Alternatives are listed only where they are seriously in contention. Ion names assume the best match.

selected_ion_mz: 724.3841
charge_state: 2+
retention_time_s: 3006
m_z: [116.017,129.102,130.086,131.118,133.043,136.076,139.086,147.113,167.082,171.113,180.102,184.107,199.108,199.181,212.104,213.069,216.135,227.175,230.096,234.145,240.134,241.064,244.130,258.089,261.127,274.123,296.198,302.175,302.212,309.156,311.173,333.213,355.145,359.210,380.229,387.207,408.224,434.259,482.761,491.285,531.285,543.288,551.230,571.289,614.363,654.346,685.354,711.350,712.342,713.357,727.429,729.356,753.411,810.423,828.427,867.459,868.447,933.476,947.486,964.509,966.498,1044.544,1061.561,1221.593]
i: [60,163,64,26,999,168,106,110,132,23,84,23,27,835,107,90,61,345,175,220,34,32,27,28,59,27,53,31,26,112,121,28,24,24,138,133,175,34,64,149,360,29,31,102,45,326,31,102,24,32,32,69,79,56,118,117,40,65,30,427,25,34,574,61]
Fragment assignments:
147.113 y(1) +K
234.145 y(2) +S
333.213 y(3) +V
434.259 y(4) +T
491.285 y(5) +G
654.346 y(6) +Y
753.411 y(7) +V
867.459 y(8) +N
964.509 y(9) +P
482.761 y(9)^2
1061.561 y(10) +P
531.285 y(10)^2
1221.593 y(11) +C(cam)
227.175 b(2) +II
387.207 b(3) +C(cam)
129.102 y(1)-H2O
130.086 y(1)-NH3
216.135 y(2)-H2O
947.486 y(9)-NH3
1044.544 y(10)-NH3
199.181 a(2)
359.210 a(3)
184.107 int(PN-CO)
212.104 int(PN)
230.096 int(C(cam)P-CO)
258.089 int(C(cam)P)
274.123 int(IC(cam))
309.156 int(PPN)
311.173 int(PNV)
355.145 int(C(cam)PP)
408.224 int(PPNV)
571.289 int(PPNVY)
133.043 C(cam) immonium
136.076 Y immonium
Ranked matches:
1. IIC(cam)PPNVYGTVSK: 0.99
Molecular formula: C65H106N16O19S
Precursor mass error: -0.3 ppm
Bond coverage: 11 of 12
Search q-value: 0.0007
Protein's organism: Phaeodactylum tricornutum
Observed mass: 1446.754 Da

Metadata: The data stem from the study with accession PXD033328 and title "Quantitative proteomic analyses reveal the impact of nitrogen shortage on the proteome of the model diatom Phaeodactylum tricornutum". Species sampled: Phaeodactylum tricornutum. Sample details: strain: Pt1 CCMP2561; material: cells; time: 7 days. The peptides come from proteins digested with trypsin. MS/MS on Q Exactive HF, fragmentation by HCD.